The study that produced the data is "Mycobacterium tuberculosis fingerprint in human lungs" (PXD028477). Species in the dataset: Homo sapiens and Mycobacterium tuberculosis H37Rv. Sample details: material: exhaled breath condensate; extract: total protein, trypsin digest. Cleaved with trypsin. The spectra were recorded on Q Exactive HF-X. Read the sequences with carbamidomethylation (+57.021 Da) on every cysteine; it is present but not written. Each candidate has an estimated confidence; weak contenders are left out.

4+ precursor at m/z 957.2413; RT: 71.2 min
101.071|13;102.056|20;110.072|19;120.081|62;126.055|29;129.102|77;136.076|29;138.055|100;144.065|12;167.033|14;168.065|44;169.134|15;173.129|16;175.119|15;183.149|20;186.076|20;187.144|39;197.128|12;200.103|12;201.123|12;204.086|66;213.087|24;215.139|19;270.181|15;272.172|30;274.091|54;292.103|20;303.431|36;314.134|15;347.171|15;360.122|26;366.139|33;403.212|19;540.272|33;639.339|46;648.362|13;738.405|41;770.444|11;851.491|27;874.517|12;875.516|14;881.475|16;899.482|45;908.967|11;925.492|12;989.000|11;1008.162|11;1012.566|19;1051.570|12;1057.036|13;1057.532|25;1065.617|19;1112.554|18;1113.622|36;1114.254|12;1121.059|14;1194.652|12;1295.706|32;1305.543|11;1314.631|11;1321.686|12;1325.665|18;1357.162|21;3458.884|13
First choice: TLAKVEQELTPDM(ox)LQEW(diox)LDELTETLLVVHMPR (0.70) / TLAKVEQELTP(ox)DMLQEW(diox)LDELTETLLVVHMPR (0.10)
The fragments leave the site open.
Observed mass: 3824.936 Da
Fragment assignments (top candidate): y1 175.119 | y2 272.172 | y3 403.212 | y4 540.272 | y5 639.339 | y6 738.405 | y7 851.491 | y9 1065.617 | y10 1194.652 | y11 1295.706 | y11++ 648.362 | y17++ 1057.036 | y18++ 1121.059 | y22++ 1357.162 | b2 215.139 | b7 770.444 | b8 899.482 | b9 1012.566 | b10 1113.622 | y18-NH3++ 1112.554 | b2-H2O 197.128 | b8-H2O 881.475 | a2 187.144 | int. TPD 314.134 | int. PDM(ox) 360.122 | Q immonium 101.071 | E immonium 102.056 | H immonium 110.072 | y17++ isotope 1057.532